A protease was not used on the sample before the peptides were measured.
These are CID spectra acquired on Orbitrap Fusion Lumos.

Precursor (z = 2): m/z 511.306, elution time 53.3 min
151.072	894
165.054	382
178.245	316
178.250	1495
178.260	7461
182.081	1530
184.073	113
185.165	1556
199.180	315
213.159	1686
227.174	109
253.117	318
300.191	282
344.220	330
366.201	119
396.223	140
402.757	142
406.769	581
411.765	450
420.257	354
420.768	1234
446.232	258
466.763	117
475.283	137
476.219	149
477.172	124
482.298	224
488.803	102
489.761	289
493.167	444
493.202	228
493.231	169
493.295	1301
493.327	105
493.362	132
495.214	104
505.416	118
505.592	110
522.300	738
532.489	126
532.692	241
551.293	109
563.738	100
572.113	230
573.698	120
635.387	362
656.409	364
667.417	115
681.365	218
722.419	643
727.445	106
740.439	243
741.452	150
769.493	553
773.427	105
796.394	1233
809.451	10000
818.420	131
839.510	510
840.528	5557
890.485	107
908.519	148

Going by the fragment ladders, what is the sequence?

Given a precursor m/z of 511.306 and a charge of 2+, the neutral mass equals 1020.597 Da.

The y series is read from the C-terminus and starts from water plus a proton (19.018):
y1 182.081: +163.063 = Y
y2 253.117: +71.036 = A
y3 366.201: +113.084 = L/I
y4 522.300: +156.099 = R
y5 635.387: +113.087 = L/I
y6 722.419: +87.032 = S
y7 809.451: +87.032 = S
y8 908.519: +99.068 = V
Delta (MH+ - last y): 113.09 = L/I

In the b series, reading runs from the N-terminus and begins at a proton (1.007):
b2 213.159: +212.152 = a gap, perhaps L/I + V
b3 300.191: +87.032 = S
b? 656.409: +356.218 = a gap of unknown composition
b? 769.493: +113.084 = L/I
b? 840.528: +71.035 = A
Subtracting water and the last b ion from MH+: 163.07 = Y

Calculated mass 1020.597 Da; matched peptide IVSSLRLAY. Caveat: nothing in these steps tells L from I.

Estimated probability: 0.99
Ion assignments: 182.081 y1; 185.165 a2; 213.159 b2; 253.117 y2; 300.191 b3; 366.201 y3; 396.223 y7-H2O²⁺; 411.765 b8-H2O²⁺; 420.768 b8²⁺; 482.298 b5-H2O; 522.300 y4; 635.387 y5; 656.409 b6; 722.419 y6; 769.493 b7; 809.451 y7; 840.528 b8; 908.519 y8